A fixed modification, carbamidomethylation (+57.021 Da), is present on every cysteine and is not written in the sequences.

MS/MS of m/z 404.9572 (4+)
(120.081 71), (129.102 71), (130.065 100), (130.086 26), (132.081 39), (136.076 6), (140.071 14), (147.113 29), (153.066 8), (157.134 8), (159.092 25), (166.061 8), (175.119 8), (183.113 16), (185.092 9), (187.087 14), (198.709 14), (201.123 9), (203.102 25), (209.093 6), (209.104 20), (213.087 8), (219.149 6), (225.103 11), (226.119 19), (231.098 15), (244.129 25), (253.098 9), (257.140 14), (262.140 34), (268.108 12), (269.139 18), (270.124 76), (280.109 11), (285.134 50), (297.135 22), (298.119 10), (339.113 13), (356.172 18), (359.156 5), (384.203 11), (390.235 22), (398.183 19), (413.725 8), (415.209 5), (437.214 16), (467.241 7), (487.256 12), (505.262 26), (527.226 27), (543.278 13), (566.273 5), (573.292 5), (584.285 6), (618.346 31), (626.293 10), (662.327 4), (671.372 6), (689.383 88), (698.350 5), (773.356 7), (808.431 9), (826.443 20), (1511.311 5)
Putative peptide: QWTEVFHAIDKDK (confidence 99%)
Mods: none | Monoisotopic mass: 1615.7995 Da | Bond coverage: 8 of 12 | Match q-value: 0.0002 | From protein: 16 kDa calcium-binding protein (Q07167) | Residues: 6-18 | Organism: Schistosoma mansoni | Observed mass: 1615.800 Da | Order taken from the database: Q1-V5
Labelled peaks: 120.081 = immonium F, 129.102 = y(1)-H2O, 130.086 = y(1)-NH3, 147.113 = y(1), 159.092 = immonium W, 203.102 = int(TE-CO), 209.104 = int(HA), 213.087 = int(TE-H2O), 231.098 = int(TE), 244.129 = y(2)-H2O, 257.140 = int(FH-CO), 262.140 = y(2), 285.134 = int(FH), 297.135 = b(2)-H2O, 298.119 = b(2)-NH3, 356.172 = int(FHA), 359.156 = int(DKD), 384.203 = int(VFH), 390.235 = y(3), 398.183 = b(3)-H2O, 413.725 = y(7)^2, 437.214 = int(HAID), 487.256 = y(8)^2, 505.262 = y(4), 527.226 = b(4)-H2O, 618.346 = y(5), 626.293 = b(5)-H2O, 671.372 = y(6)-H2O, 689.383 = y(6), 773.356 = b(6)-H2O, 808.431 = y(7)-H2O, 826.443 = y(7)

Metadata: Species sampled: Schistosoma mansoni. Recorded for this sample: material: esophageal fragment; time: adult, 45 days after mouse infection. Proteins were proteolysed with trypsin.